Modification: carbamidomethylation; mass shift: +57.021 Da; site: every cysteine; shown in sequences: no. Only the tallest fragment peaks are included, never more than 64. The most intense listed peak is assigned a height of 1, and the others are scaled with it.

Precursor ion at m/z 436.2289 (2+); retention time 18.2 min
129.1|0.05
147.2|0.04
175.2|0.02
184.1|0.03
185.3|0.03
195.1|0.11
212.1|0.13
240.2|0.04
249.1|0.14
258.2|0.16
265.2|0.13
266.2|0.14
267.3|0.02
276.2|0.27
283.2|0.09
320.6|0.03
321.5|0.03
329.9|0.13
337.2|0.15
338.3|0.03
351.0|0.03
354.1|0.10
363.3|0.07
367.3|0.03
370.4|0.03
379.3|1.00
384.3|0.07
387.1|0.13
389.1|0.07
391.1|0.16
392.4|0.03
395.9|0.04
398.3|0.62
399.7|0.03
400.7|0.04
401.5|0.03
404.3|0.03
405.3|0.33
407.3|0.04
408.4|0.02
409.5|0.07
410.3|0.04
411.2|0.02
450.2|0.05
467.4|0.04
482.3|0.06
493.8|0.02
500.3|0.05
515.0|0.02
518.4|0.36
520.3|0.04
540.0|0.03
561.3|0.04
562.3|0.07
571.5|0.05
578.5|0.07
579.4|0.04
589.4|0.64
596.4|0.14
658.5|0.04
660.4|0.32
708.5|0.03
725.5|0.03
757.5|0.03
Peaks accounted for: y1 +K at 147.2; y2 +E at 276.2; y3 +E at 405.3; y4 +I at 518.4; y5 +A at 589.4; y6 +A at 660.4; y7 +P at 757.5; y7(2+) at 379.3; b2 +NP at 212.1; b3 +A at 283.2; b4 +A at 354.1; b5 +I at 467.4; b6 +E at 596.4; b7 +E at 725.5; y2-H2O at 258.2; y4-H2O at 500.3; b2-NH3 at 195.1; b3-H2O at 265.2; b3-NH3 at 266.2; b4-NH3 at 337.2; b5-NH3 at 450.2; a2 at 184.1
Suggested sequence: NPAAIEEK
Confidence: 0.99
PTMs: none
Molecular formula: C37H62N10O14
Monoisotopic mass: 870.4447 Da
Share of listed intensity explained: 62%
Bond coverage: 7 of 7
Order not shown by the fragments: none

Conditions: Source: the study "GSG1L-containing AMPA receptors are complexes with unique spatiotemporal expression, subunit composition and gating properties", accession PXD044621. Sample origin: Rattus norvegicus. The study characterises AMPA receptor complexes containing the auxiliary subunit GSG1L in rat brain. GSG1L-containing complexes were affinity purified from solubilized brain membranes of wild-type rats with three anti-GSG1L antibodies, with GSG1L knockout brain as negative control, and co-purified proteins were quantified by LC-MS/MS. The sample: material: brain membranes; extract: affinity purified protein complexes, in-gel tryptic digest. The proteins underwent trypsin digestion. Source instrument: LTQ Orbitrap Elite. Fragment masses are of low resolution, good to about 0.5 m/z.